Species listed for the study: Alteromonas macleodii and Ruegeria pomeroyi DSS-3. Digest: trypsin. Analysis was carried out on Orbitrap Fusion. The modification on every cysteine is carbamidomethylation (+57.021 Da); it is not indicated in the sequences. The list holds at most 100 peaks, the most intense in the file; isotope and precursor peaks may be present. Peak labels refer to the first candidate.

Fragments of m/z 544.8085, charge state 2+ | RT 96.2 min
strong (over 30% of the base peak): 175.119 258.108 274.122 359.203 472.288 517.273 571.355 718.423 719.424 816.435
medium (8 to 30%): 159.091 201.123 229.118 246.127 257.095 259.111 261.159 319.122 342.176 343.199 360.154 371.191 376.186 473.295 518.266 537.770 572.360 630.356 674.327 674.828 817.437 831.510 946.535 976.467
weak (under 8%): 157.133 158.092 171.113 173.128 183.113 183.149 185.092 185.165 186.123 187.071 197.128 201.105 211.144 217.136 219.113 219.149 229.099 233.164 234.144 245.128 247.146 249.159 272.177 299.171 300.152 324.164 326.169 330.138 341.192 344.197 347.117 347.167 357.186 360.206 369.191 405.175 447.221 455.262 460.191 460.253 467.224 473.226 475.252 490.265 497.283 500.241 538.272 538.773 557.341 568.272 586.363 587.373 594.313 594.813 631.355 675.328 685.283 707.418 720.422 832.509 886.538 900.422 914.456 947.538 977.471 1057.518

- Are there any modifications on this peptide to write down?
  No, none.

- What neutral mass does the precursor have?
  The calculation (m/z − 1.00728) × 2 returns 1087.602 Da.

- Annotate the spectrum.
  m/z 158.09: y1-NH3
m/z 175.12: y1
m/z 183.15: int LP-CO
m/z 185.09: int PS
m/z 187.07: int AD
m/z 201.12: int DL-CO
m/z 211.14: int LP
m/z 219.15: int FV-CO
m/z 229.12: int DL
m/z 233.16: int LF-CO
m/z 247.15: int FV
m/z 258.11: b3
m/z 259.11: b3 13C
m/z 261.16: int LF
m/z 300.15: int ADL
m/z 341.19: y3-H2O
m/z 342.18: y3-NH3
m/z 343.20: a4
m/z 359.20: y3
m/z 360.21: y3 13C
m/z 371.19: b4
m/z 376.19: int DLF
m/z 447.22: int ADLF
m/z 455.26: y4-NH3
m/z 472.29: y4
m/z 473.30: y4 13C
m/z 475.25: int DLFV
m/z 571.36: y5
m/z 572.36: y5 13C
m/z 718.42: y6
m/z 719.42: y6 13C
m/z 720.42: y6 13C2
m/z 831.51: y7
m/z 832.51: y7 13C
m/z 946.54: y8
m/z 947.54: y8 13C

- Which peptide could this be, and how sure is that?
    AADLFVLPSR [99%]

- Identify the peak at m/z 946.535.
  At m/z 946.535: y8, corresponding to the last 8 residues (DLFVLPSR), charge 1+.

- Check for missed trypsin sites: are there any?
  Zero.

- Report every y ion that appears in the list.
  y1, y3, y4, y5, y6, y7 and y8.

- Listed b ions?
  b3 and b4.